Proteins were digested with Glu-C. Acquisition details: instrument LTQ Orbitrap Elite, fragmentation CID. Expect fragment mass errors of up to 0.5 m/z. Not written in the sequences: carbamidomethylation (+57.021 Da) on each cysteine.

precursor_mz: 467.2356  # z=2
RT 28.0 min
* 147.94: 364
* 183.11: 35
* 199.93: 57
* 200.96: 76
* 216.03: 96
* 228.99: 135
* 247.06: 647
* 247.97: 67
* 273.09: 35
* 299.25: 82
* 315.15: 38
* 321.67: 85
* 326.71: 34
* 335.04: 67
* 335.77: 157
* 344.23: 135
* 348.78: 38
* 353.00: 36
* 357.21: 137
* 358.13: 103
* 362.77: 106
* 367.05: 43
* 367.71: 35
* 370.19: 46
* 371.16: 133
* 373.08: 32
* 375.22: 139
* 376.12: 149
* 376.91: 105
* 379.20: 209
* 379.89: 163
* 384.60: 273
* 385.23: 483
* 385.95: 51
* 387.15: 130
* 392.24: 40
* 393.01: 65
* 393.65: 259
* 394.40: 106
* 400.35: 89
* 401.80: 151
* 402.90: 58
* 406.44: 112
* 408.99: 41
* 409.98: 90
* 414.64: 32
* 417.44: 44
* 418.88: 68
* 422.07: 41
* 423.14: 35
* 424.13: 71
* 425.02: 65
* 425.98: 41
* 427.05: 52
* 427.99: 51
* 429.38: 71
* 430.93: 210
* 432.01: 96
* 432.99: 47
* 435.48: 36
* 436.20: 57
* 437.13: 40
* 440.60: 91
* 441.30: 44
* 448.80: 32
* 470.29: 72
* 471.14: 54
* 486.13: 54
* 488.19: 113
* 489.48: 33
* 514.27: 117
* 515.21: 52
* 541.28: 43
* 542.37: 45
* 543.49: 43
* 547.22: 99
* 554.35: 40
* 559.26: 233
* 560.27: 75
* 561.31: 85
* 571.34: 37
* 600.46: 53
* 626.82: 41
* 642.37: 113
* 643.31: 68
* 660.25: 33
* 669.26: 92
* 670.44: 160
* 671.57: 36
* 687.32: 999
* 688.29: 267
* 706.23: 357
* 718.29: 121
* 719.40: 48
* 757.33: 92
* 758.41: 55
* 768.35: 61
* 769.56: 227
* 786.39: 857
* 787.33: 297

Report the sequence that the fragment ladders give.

The precursor sits at m/z 467.2356 with charge 2+, so the neutral mass is 932.457 Da.

y series (read from the C-terminus; start 19.018, water plus a proton):
y1 147.94: +128.92 = E
y2 247.06: +99.12 = V
y3 375.22: +128.16 = K/Q
y5 547.22: +172.00 = a gap, perhaps A + T, or D + G
y7 718.29: +171.07 = a gap, perhaps G + N
Whole peptide (MH+) minus the last y ion: 215.17 = a gap, perhaps K/Q + S, or N + T

From a start of one proton (1.007), the b ions read from the N-terminal end:
b2 216.03: +215.02 = a gap, perhaps K/Q + S, or N + T
b3 273.09: +57.06 = G
b4 387.15: +114.06 = N
b5 488.19: +101.04 = T
b6 559.26: +71.07 = A
b7 687.32: +128.06 = K/Q
b8 786.39: +99.07 = V
Step from the last b ion to MH+ less water: 129.06 = E

Putting the steps together: <215.02>GNTA(K/Q)VE. This is not a full sequence.

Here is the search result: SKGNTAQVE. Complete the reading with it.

- SK: calculated 215.127, observed 215.02
Whole peptide: calculated 932.456 Da, measured 932.457.

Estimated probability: 99%
Labelled peaks:
147.94 y1
216.03 b2
247.06 y2
273.09 b3
370.19 b4-NH3
375.22 y3
387.15 b4
470.29 b5-H2O
488.19 b5
541.28 b6-H2O
547.22 y5
559.26 b6
560.27 b6 iso1
669.26 b7-H2O
687.32 b7
688.29 b7 iso1
718.29 y7
719.40 y7 iso1
768.35 b8-H2O
786.39 b8
787.33 b8 iso1